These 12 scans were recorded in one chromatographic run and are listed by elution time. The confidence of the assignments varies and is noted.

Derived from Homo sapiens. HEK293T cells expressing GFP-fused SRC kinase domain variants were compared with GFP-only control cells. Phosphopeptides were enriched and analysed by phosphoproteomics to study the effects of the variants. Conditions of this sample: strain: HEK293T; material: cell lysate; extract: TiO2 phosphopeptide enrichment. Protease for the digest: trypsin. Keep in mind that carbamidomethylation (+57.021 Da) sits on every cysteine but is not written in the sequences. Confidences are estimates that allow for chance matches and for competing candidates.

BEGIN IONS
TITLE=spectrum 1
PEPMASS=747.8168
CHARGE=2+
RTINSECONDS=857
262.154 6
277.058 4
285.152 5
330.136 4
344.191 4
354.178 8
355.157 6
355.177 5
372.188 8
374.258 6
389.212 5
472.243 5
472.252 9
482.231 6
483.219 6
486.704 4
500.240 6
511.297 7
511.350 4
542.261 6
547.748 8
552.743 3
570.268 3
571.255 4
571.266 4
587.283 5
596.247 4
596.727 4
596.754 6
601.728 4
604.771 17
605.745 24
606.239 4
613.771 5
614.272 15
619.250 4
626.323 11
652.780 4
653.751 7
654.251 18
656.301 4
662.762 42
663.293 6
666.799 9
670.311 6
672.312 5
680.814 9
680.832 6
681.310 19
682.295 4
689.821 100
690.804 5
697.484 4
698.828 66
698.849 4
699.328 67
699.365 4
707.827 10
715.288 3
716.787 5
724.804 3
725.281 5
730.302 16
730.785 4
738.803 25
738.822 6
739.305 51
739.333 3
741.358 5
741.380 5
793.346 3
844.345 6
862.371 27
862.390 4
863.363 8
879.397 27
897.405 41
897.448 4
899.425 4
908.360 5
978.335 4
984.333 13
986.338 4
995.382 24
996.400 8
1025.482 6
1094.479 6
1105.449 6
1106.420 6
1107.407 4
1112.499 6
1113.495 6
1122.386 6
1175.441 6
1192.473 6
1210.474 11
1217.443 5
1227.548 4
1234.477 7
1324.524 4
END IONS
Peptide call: GLNSQSS[+79.9663]DDHLNK
ID confidence: 98%
Cleavages seen: 9 of 12
Annotated peaks: 285.15 is b3, 344.19 is a4, 354.18 is b4-H2O, 355.16 is b4-NH3, 372.19 is b4, 472.25 is a5, 482.23 is b5-H2O, 483.22 is b5-NH3, 500.24 is b5, 511.30 is y4, 587.28 is b6, 596.73 is y10-H2O++, 605.75 is y10++, 613.77 is y11-H3PO4++, 626.32 is y5, 653.75 is y11-H2O++, 654.25 is y11-NH3++, 656.30 is b7-H3PO4, 662.76 is y11++, 670.31 is y12-H3PO4++, 698.83 is p-H3PO4++, 699.33 is p-H3PO4++ isotope, 738.80 is p-H2O++, 739.31 is p-NH3++, 741.36 is y6, 897.41 is y8-H3PO4, 908.36 is y7, 984.33 is b9, 995.38 is y8, 1025.48 is y9-H3PO4, 1105.45 is y9-H2O, 1106.42 is y9-NH3, 1112.50 is y10-H3PO4, 1113.50 is y10-H3PO4 isotope, 1192.47 is y10-H2O, 1210.47 is y10, 1217.44 is b11-NH3, 1234.48 is b11, 1324.52 is y11

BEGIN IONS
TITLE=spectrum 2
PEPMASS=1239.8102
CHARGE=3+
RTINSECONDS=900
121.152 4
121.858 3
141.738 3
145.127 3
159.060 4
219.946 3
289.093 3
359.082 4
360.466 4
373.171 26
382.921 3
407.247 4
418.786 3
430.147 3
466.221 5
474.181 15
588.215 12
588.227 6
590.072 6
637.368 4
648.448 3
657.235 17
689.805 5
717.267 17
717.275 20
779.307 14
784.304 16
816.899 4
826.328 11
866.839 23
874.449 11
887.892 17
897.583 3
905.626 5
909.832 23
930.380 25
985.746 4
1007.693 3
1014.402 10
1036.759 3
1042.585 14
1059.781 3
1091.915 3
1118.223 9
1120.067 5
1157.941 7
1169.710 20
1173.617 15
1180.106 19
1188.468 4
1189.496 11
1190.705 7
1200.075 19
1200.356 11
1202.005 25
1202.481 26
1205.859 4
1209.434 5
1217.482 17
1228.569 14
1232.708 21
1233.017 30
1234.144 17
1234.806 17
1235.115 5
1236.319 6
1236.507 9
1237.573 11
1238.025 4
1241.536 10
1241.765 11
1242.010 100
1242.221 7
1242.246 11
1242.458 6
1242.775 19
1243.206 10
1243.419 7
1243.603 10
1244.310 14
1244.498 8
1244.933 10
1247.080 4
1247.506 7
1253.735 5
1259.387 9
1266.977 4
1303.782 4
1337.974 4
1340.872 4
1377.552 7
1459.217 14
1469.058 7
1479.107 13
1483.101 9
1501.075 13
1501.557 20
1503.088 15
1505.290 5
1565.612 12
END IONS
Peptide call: NEENTEPGAESSENADDPNKDTSENADGQS[+79.9663]DENK
ID confidence: 55%
Lower-ranked matches: something unlisted - 45%
Annotated peaks: 373.17 is y3-NH3, 588.23 is b5, 717.27 is b6, 1188.47 is y11-H3PO4, 1234.14 is p-NH3+++, 1501.08 is y28++, 1565.61 is y29++

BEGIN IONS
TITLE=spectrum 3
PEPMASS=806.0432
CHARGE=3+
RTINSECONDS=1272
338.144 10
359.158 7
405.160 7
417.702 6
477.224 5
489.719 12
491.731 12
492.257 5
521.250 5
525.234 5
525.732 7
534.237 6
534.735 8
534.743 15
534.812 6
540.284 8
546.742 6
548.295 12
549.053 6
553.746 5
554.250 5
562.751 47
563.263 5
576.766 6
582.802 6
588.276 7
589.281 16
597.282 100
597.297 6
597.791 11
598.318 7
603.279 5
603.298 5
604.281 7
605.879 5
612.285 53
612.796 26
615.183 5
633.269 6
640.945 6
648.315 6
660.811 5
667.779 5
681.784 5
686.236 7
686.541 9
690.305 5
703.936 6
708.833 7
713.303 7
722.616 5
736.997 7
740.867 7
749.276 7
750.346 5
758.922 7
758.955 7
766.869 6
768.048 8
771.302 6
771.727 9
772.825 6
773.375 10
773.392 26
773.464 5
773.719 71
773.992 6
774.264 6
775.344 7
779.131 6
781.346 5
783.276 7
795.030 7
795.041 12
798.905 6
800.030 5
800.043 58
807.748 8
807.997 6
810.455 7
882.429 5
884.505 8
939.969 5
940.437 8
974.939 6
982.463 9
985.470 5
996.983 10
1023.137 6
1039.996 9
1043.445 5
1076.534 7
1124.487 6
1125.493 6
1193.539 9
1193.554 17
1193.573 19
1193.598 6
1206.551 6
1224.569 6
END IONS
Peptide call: EHASIDAQSGAGVPNPSTSAS[+79.9663]PKK
ID confidence: 55%
Lower-ranked matches: EHASIDAQSGAGVPNPSTS[+79.9663]ASPKK - 15%; EHASIDAQSGAGVPNPS[+79.9663]TSASPKK - 10%; EHASIDAQSGAGVPNPST[+79.9663]SASPKK - 5%
From protein: NAD-dependent protein deacetylase sirtuin-2 (SIRT2, Q8IXJ6)
Annotated peaks (first sequence): 338.14 is b3, 489.72 is b10-H2O++, 491.73 is y9++, 521.25 is y4-H2O, 525.23 is b11-H2O++, 525.73 is b11-NH3++, 534.24 is b11++, 548.30 is y11-H3PO4++, 553.75 is b12-H2O++, 554.25 is b12-H2O++ isotope, 562.75 is b12++, 588.28 is y11-H2O++, 597.28 is y11++, 603.28 is b13-H2O++, 612.29 is b13++, 660.81 is b14++, 708.83 is b15-H2O++, 773.39 is p-H3PO4+++, 781.35 is y7-NH3, 800.04 is p-H2O+++, 882.43 is y18++, 982.46 is y9, 1040.00 is y21++, 1124.49 is b12, 1125.49 is b12 isotope, 1193.55 is y11, 1206.55 is b13-NH3

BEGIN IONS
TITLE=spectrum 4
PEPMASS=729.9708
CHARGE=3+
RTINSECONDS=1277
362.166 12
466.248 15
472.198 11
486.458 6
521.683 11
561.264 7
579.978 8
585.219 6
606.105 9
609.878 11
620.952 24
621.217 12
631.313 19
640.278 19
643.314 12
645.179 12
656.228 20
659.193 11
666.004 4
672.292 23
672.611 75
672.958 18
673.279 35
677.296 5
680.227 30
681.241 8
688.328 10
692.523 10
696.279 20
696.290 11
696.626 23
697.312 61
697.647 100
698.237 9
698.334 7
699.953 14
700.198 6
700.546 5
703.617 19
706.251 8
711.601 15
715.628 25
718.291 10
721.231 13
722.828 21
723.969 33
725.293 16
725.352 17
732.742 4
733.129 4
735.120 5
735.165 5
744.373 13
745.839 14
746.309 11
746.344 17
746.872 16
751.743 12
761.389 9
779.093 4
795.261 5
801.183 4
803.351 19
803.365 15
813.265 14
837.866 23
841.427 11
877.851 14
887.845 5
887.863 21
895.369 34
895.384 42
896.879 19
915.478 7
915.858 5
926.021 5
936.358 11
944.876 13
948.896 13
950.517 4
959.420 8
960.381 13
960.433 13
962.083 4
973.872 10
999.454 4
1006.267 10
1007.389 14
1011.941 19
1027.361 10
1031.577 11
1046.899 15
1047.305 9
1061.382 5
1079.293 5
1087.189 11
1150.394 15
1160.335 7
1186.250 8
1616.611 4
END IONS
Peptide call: TAKDS[+79.9663]DDDDDVAVTVDRDR
ID confidence: 99%
Cleavages seen: 9 of 18
From protein: Syntaxin-1A (STX1A, Q16623)
Annotated peaks: 466.25 is y8++, 561.26 is y4, 643.31 is y5-NH3, 672.61 is y17+++, 680.23 is b6-H2O, 688.33 is y12++, 696.29 is y18+++, 696.63 is y18+++ isotope, 697.31 is p-H3PO4+++, 697.65 is p-H3PO4+++ isotope, 698.24 is b6, 723.97 is p-H2O+++, 744.37 is y6-NH3, 745.84 is y13++, 746.34 is y13++ isotope, 761.39 is y6, 795.26 is b7-H2O, 803.35 is y14++, 813.27 is b7, 837.87 is y15-H3PO4++, 877.85 is y15-H2O++, 895.38 is y16-H3PO4++, 959.42 is y17-H3PO4++, 1007.39 is b18++

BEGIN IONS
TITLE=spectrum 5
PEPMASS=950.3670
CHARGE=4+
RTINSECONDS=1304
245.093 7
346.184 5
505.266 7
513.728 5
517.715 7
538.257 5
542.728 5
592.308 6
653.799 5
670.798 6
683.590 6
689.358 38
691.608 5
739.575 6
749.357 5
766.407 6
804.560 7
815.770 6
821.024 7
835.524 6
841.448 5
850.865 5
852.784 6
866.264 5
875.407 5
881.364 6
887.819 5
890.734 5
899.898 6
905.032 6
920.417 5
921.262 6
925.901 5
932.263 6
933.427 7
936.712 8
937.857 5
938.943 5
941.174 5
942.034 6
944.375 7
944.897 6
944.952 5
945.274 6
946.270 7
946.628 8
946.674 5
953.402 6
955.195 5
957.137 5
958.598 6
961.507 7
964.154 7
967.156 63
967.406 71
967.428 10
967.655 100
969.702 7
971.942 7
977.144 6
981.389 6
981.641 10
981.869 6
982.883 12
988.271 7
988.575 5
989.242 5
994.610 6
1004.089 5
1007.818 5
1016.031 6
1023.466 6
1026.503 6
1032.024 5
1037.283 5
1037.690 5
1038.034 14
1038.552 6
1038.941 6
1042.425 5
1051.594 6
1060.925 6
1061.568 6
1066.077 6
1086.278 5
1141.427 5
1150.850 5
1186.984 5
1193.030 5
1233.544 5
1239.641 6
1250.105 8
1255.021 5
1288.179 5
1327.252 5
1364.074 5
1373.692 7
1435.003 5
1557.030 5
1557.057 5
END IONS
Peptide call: S[+79.9663]VS[+79.9663]DPVEDKKEQESDEEEEEEEEDEPSGATTR
ID confidence: 25%
Lower-ranked matches: S[+79.9663]VSDPVEDKKEQES[+79.9663]DEEEEEEEEDEPSGATTR - 20%; SVS[+79.9663]DPVEDKKEQES[+79.9663]DEEEEEEEEDEPSGATTR - 10%; something unlisted - 45%
Annotated peaks (first sequence): 505.27 is y5, 592.31 is y6, 689.36 is y7, 933.43 is y9, 981.87 is b16++, 1141.43 is b29+++

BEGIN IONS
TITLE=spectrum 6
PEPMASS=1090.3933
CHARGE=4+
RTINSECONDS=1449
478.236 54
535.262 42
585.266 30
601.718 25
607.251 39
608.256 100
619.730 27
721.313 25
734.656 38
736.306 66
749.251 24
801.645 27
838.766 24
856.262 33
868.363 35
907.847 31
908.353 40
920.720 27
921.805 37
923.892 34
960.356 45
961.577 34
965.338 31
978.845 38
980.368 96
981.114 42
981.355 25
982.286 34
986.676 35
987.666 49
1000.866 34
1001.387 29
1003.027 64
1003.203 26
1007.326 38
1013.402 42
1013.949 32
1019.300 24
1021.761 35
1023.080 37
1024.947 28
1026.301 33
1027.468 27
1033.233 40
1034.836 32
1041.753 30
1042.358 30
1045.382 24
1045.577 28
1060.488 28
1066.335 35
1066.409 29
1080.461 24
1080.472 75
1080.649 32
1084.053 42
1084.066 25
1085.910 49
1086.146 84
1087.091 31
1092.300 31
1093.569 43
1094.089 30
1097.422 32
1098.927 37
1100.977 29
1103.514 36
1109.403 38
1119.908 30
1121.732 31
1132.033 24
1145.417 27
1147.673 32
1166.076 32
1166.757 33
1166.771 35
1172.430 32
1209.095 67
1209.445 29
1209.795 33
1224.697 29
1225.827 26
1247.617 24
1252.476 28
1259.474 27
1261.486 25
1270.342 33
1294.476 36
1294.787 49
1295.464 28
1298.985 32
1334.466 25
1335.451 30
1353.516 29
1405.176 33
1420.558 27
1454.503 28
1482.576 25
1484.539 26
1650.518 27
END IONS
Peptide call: KDDSQS[+79.9663]LADDSGKEEEDAECIDDDEEDEEDEEEDSEK
ID confidence: 50%
Lower-ranked matches: KDDS[+79.9663]QSLADDSGKEEEDAECIDDDEEDEEDEEEDSEK - 35%; something unlisted - 15%
From protein: AT-rich interactive domain-containing protein 1B (ARID1B, Q8NFD5)
Annotated peaks (first sequence): 607.25 is y5, 619.73 is y10++, 736.31 is y6, 801.65 is b21+++, 907.85 is b16++, 908.35 is b8-NH3, 978.85 is y16++, 980.37 is y8, 1000.87 is b18++, 1084.05 is b28+++, 1085.91 is p-H2O++++, 1086.15 is p-NH3++++, 1109.40 is y9, 1145.42 is b20++, 1259.47 is b22++, 1294.48 is b33+++, 1335.45 is y11-H2O

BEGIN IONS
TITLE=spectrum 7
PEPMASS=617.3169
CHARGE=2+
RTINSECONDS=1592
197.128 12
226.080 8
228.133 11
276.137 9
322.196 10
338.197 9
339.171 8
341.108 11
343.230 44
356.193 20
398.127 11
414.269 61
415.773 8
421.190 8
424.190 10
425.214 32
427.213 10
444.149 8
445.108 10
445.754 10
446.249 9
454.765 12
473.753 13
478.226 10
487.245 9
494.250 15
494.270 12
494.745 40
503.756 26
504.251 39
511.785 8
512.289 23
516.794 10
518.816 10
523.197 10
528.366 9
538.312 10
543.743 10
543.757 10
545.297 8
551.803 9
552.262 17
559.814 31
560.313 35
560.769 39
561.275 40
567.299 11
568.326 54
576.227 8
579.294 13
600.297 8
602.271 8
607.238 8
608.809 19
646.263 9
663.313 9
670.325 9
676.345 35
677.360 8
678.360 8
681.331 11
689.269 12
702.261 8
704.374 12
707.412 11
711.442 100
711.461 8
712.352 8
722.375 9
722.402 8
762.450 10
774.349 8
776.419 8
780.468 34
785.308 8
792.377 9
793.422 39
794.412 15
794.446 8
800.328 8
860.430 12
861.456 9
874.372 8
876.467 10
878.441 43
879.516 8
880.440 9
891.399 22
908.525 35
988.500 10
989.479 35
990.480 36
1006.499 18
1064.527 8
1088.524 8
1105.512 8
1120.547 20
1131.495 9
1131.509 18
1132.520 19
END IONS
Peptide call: LNQS[+79.9663]PSLAPVK
ID confidence: 98%
Cleavages seen: 6 of 10
From protein: Activity-dependent neuroprotector homeobox protein (ADNP, Q9H2P0)
Annotated peaks: 197.13 is int. PV, 228.13 is b2, 339.17 is b3-NH3, 343.23 is y3, 356.19 is b3, 414.27 is y4, 425.21 is b4-H3PO4, 454.77 is y9-H3PO4++, 494.75 is y9-H2O++, 503.76 is y9++, 511.79 is y10-H3PO4++, 523.20 is b4, 552.26 is y10-NH3++, 560.77 is y10++, 561.28 is y10++ isotope, 568.33 is p-H3PO4++, 608.81 is p-NH3++, 689.27 is b6-H2O, 711.44 is y7, 722.38 is b7-H3PO4, 780.47 is y8-H3PO4, 793.42 is b8-H3PO4, 860.43 is y8-H2O, 874.37 is b8-NH3, 878.44 is y8, 891.40 is b8, 908.53 is y9-H3PO4, 988.50 is y9-H2O, 989.48 is y9-NH3, 990.48 is y9-NH3 isotope, 1006.50 is y9, 1120.55 is y10

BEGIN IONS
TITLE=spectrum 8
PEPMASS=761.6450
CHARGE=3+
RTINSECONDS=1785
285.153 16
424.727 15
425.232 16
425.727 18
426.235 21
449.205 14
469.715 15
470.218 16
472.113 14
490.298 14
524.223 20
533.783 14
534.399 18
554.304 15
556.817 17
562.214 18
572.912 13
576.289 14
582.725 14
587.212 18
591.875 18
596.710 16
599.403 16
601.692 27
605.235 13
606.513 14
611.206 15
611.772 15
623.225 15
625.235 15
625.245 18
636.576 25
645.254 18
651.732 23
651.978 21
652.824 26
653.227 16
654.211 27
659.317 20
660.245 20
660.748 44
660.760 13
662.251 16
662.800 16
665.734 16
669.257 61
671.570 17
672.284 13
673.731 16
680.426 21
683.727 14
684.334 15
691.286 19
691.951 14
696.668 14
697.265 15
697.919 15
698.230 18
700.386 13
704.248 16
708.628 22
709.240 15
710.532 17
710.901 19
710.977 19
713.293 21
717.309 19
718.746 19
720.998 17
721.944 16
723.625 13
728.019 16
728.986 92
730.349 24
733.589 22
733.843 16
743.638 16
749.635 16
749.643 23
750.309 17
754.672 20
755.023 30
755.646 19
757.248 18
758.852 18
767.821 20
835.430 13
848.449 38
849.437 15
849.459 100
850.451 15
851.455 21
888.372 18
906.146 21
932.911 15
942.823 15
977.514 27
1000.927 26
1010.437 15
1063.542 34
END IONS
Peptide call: S[+79.9663]KSQDADS[+79.9663]PGSSGAPENLTFK
ID confidence: 45%
Lower-ranked matches: SKS[+79.9663]QDADS[+79.9663]PGSSGAPENLTFK - 30%; SKSQDADS[+79.9663]PGS[+79.9663]SGAPENLTFK - 5%; something unlisted - 20%
Annotated peaks (first sequence): 285.15 is b3-H3PO4, 424.73 is y7++, 425.23 is y7++ isotope, 490.30 is y4-H2O, 601.69 is b11-H2O++, 652.82 is y13++, 654.21 is b12++, 669.26 is b14-H3PO4++, 709.24 is b14-H2O++, 728.99 is p-H3PO4+++, 755.65 is p-H2O+++, 848.45 is y7, 1063.54 is y10

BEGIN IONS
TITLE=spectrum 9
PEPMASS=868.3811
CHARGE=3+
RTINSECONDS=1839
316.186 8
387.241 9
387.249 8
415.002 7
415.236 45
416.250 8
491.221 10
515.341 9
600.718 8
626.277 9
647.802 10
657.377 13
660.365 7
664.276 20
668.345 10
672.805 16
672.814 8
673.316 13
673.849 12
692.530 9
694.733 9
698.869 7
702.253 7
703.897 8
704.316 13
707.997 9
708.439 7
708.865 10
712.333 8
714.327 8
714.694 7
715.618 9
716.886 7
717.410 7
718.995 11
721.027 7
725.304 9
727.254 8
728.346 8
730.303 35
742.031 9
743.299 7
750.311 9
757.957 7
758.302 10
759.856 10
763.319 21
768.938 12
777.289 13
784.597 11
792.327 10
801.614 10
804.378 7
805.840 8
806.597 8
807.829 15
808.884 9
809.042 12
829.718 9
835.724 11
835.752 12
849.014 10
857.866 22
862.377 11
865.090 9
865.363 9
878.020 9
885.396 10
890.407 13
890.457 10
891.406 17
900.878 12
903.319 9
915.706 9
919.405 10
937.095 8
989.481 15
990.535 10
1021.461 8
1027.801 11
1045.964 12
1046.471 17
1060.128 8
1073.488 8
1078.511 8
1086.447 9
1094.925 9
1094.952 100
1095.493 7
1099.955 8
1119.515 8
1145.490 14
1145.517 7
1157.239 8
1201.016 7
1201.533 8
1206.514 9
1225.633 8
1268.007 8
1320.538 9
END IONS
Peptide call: AMIVPSS[+79.9663]PSKT[+79.9663]PEEVSTPAEEEK
ID confidence: 85%
Lower-ranked matches: AMIVPS[+79.9663]SPSKT[+79.9663]PEEVSTPAEEEK - 10%
Cleavages seen: 10 of 22
From protein: Ankyrin-2 (ANK2, Q01484)
Annotated peaks (first sequence): 387.24 is a4, 415.24 is b4, 668.35 is b7-H3PO4, 672.81 is y12++, 714.33 is y13-H3PO4++, 743.30 is b13++, 763.32 is y13++, 807.83 is b14++, 835.72 is p-H3PO4+++, 862.38 is p-H2O+++, 890.41 is y8, 900.88 is b16++, 919.41 is y16++, 989.48 is y9, 1045.96 is y19-H3PO4++, 1046.47 is y19-H3PO4++ isotope, 1078.51 is b10, 1086.45 is y19-NH3++, 1094.95 is y19++, 1095.49 is y20-H3PO4++, 1099.96 is b20++, 1201.02 is y21++

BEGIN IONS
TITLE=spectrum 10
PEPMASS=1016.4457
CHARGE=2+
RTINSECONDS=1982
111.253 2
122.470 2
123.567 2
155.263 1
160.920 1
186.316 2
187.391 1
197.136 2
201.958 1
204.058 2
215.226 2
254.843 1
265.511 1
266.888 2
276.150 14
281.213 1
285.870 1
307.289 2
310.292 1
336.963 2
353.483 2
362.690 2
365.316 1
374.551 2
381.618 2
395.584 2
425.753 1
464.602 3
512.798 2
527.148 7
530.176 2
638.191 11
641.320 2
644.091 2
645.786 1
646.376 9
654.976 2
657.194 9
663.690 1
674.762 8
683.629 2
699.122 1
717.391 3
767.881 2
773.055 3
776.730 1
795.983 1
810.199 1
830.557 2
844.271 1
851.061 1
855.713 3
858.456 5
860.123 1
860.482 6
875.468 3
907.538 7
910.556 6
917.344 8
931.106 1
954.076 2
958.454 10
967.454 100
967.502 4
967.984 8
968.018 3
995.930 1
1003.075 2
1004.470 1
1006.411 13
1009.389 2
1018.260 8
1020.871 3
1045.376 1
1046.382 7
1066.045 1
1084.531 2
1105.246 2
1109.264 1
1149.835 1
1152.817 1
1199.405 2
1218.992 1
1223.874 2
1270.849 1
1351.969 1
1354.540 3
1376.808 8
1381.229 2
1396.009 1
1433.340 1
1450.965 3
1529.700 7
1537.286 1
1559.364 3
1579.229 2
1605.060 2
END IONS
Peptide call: S[+79.9663]SQGSEFLEEPDKLEEK
ID confidence: 75%
Lower-ranked matches: SS[+79.9663]QGSEFLEEPDKLEEK - 5%; SSQGS[+79.9663]EFLEEPDKLEEK - 5%
From protein: ORC ubiquitin ligase 1 (OBI1, Q5W0B1)
Annotated peaks (first sequence): 276.15 is y2, 527.15 is b5, 638.19 is b6-H2O, 646.38 is y5, 858.46 is y7, 967.45 is p-H3PO4++, 1045.38 is b9, 1529.70 is b14-H3PO4

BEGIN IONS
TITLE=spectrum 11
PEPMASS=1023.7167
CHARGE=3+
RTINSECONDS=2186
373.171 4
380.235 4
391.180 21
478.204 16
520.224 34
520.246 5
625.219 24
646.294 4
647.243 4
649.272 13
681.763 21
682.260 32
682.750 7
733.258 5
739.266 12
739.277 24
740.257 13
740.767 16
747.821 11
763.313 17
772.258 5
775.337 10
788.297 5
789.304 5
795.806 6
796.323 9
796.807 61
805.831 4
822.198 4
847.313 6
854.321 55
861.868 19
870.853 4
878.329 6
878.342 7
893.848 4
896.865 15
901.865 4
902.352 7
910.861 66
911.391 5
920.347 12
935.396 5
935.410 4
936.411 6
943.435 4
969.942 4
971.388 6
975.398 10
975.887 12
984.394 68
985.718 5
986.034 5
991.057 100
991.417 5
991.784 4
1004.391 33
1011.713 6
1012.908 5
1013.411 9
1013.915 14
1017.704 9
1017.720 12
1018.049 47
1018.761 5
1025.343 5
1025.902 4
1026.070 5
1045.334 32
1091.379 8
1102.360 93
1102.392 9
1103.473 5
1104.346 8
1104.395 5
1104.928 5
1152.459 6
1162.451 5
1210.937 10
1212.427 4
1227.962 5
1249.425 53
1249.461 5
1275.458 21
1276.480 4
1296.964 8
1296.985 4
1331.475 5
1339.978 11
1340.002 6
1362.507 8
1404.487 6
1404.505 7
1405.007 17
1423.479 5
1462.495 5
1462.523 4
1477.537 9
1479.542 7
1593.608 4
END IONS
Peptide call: KPAT[+79.9663]PAEDDEDDDIDLFGS[+79.9663]DNEEEDK
ID confidence: 99%
Cleavages seen: 17 of 25
From protein: Elongation factor 1-delta (EEF1D, P29692)
Annotated peaks: 373.17 is y3-H2O, 380.24 is b4-H3PO4, 391.18 is y3, 478.20 is b4, 520.22 is y4, 625.22 is y10++, 646.29 is b6, 647.24 is int. PAT[+79.9663]PAE, 649.27 is y5, 681.76 is y11++, 682.26 is y11++ isotope, 682.75 is b12++, 739.28 is y12++, 740.26 is b13++, 747.82 is b14-H3PO4++, 763.31 is y6, 775.34 is b7, 788.30 is b14-NH3++, 795.81 is y13++, 796.81 is b14++, 854.32 is b15++, 861.87 is b16-H3PO4++, 878.34 is y7, 901.87 is b16-H2O++, 902.35 is b16-NH3++, 910.86 is b16++, 935.41 is b17-H3PO4++, 975.40 is b17-H2O++, 975.89 is b17-NH3++, 984.39 is b17++, 991.06 is p-H3PO4+++, 1004.39 is y9-H3PO4, 1012.91 is b18++, 1013.41 is b18++ isotope, 1013.92 is b18++ 2nd isotope, 1017.70 is p-H2O+++, 1018.05 is p-NH3+++, 1045.33 is y8, 1102.36 is y9, 1104.93 is b20-H3PO4++, 1210.94 is b21++, 1212.43 is y20++, 1249.43 is y10, 1249.46 is b11, 1275.46 is b22++, 1331.48 is b23-NH3++, 1339.98 is b23++, 1362.51 is y11, 1404.51 is b24++, 1405.01 is b24++ isotope, 1462.50 is b13-NH3, 1477.54 is y12, 1479.54 is b13

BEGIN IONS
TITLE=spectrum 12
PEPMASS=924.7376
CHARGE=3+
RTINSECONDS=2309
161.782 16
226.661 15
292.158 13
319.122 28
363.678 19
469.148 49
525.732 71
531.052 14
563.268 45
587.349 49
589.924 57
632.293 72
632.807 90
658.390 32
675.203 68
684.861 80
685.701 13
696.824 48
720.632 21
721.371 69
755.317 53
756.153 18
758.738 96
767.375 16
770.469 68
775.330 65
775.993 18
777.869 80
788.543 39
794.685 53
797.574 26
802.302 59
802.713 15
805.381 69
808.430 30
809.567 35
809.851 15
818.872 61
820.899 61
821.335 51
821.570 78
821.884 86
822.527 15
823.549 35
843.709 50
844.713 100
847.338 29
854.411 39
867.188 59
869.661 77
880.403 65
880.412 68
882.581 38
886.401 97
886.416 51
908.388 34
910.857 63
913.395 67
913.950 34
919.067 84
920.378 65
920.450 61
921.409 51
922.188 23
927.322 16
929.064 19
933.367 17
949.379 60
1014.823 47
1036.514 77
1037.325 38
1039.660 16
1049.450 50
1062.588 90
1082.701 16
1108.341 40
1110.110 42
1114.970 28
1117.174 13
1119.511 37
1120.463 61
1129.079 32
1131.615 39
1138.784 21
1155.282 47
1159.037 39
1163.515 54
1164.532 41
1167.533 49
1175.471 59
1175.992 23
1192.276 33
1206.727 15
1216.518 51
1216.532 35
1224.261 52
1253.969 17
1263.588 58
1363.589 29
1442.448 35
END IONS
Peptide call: ENGFSS[+79.9663]PPQIKDEPEDDGYFVPPK
ID confidence: 35%
Lower-ranked matches: ENGFS[+79.9663]SPPQIKDEPEDDGYFVPPK - 15%; ENGFSSPPQIKDEPEDDGY[+79.9663]FVPPK - 5%; something unlisted - 45%
Annotated peaks (first sequence): 587.35 is y5, 632.29 is y11++, 696.82 is y12++, 755.32 is b13++, 843.71 is y22+++, 919.07 is p-NH3+++, 1119.51 is y19++, 1167.53 is b21-H3PO4++, 1216.52 is b21++, 1263.59 is y11